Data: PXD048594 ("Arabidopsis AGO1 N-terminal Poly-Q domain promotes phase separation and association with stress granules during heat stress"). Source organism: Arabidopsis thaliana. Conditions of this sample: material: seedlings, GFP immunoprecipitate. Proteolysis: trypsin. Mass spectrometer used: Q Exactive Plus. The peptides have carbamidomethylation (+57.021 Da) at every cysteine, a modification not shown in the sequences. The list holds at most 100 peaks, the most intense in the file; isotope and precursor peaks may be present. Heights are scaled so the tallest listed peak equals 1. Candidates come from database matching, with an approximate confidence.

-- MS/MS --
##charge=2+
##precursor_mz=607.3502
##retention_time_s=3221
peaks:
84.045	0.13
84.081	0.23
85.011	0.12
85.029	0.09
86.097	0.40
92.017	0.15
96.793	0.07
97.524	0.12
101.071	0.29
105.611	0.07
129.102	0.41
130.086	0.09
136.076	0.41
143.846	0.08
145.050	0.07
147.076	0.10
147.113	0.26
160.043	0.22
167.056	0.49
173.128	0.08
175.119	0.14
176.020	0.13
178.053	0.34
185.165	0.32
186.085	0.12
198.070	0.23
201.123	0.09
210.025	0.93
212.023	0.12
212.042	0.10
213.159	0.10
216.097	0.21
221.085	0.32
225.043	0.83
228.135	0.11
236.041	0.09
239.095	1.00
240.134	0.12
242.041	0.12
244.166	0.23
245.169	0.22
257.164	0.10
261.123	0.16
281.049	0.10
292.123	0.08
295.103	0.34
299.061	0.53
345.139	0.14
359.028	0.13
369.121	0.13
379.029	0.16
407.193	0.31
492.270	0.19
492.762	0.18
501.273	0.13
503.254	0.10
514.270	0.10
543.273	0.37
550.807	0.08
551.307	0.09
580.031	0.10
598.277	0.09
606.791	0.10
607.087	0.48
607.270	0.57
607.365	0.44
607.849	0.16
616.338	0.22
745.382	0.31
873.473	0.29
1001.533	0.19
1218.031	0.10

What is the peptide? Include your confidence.
1) LVQKELEAQR: 0.99

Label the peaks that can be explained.
- y1, 175.12
- y4, 503.25
- y5, 616.34
- y6, 745.38
- y7, 873.47
- y8, 1001.53
- y8++, 501.27
- y9++, 550.81
- b2, 213.16
- y8-H2O++, 492.27
- y8-NH3++, 492.76
- a2, 185.17
- imm(E-H2O), 84.05
- imm(K-NH3), 84.08
- imm(L/I), 86.10
- imm(Q), 101.07
- y9++ isotope, 551.31

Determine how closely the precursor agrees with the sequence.
+2.6 ppm, based on a calculated m/z of 607.3486.

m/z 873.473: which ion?
m/z 873.473 is labelled y7, which refers to the last 7 residues (KELEAQR), charge 1+.

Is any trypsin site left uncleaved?
Yes, 1; the enzyme did not cut after K4.

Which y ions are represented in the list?
y1, y4, y5, y6, y7, y8 and y9.